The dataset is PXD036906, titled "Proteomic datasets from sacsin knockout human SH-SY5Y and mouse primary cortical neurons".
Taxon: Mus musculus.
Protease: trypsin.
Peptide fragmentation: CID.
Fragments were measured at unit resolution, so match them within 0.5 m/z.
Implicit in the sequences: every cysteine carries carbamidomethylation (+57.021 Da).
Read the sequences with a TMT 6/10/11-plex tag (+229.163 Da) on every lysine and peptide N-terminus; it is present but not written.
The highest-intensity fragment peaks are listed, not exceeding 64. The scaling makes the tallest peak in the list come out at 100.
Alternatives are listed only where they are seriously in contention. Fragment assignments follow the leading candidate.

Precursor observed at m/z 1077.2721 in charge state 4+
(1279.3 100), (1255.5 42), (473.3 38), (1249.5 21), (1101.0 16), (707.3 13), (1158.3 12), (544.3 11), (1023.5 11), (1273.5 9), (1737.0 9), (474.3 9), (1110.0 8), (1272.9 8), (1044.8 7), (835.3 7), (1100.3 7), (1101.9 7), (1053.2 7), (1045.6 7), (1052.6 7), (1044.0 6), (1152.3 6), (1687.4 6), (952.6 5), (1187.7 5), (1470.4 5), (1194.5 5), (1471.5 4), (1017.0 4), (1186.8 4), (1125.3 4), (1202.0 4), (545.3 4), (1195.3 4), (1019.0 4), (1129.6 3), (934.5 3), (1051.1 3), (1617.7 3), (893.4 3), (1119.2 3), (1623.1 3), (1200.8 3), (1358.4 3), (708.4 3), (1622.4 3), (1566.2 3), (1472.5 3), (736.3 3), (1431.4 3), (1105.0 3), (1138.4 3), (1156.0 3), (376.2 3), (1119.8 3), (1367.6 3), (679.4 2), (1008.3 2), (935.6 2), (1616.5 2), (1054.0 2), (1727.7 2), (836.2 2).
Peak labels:
y21-H2O++	1279.3
y2	473.3
y4	707.3
y3	544.3
y2 isotope	474.3
y5	835.3
y18++	1152.3
b9	1194.5
b20++	1202.0
y3 isotope	545.3
b9 isotope	1195.3
y6	934.5
y4 isotope	708.4
y1	376.2
y5 isotope	836.2
Ranked matches:
#1 SIQYTDAGEYICTASNTIGQDSQSM(+15.99)YLEVQYAPK (confidence 90%)
PTMs: oxidation on M25 | Calculated mass: 4305.0499 Da | Mass error: +2.2 ppm | Explained intensity: 42% | Bond coverage: 9 of 33 | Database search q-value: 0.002 | Protein match: Neural cell adhesion molecule 1 (Ncam1, A0A0A6YY91) | Location: 343-376 | Organism: Mus musculus | Residues the ladder does not order: S1-E9, Y10-N16, T17-Q20, D21-E28